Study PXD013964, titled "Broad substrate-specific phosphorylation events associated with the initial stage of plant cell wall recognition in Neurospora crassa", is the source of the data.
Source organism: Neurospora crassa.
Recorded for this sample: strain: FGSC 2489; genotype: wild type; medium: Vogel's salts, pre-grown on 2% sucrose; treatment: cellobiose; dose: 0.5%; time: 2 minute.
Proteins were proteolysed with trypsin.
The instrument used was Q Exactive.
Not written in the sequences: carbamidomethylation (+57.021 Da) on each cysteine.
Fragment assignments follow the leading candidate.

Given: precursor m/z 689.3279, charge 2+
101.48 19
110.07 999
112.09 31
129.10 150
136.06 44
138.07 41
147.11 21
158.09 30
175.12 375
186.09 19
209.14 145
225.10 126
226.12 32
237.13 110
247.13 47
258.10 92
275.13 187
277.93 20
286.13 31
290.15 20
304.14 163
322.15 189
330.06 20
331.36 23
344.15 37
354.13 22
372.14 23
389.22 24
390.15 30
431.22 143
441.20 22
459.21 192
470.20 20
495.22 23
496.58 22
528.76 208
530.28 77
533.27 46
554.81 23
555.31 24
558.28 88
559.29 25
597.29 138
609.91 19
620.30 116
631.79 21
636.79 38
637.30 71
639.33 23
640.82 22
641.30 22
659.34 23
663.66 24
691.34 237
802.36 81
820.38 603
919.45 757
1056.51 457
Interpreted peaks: 175.12 is y(1) +R | 290.15 is y(2) +D | 389.22 is y(3) +V | 533.27 is y(5) +GS | 620.30 is y(6) +S | 691.34 is y(7) +A | 820.38 is y(8) +E | 919.45 is y(9) +V | 1056.51 is y(10) +H | 528.76 is y(10)²⁺ | 597.29 is y(11)²⁺ +H | 322.15 is b(3) +PSH | 459.21 is b(4) +H | 558.28 is b(5) +V | 495.22 is b(10)²⁺ | 158.09 is y(1)-NH3 | 802.36 is y(8)-H2O | 631.79 is y(12)-H2O²⁺ | 304.14 is b(3)-H2O | 441.20 is b(4)-H2O | 431.22 is a(4) | 530.28 is a(5) | 209.14 is int HV-CO | 225.10 is int SH | 237.13 is int HV | 247.13 is int HH-CO | 275.13 is int HH | 110.07 is imm(H) | 112.09 is imm(R-NH3)
Best match: PSHHVEASGSVDR
Confidence in the match: 99%
Mods: none
Elemental formula: C56H88N20O21
Calculated monoisotopic mass: 1376.6433 Da
Mass error: -1.5 ppm
Protein: 40S ribosomal protein S19 (NCU07826, Q7SBD8)
Protein positions: 90-102
Species: Neurospora crassa
Neutral mass: 1376.641 Da
Residues the ladder does not order: P1-S2, G9-S10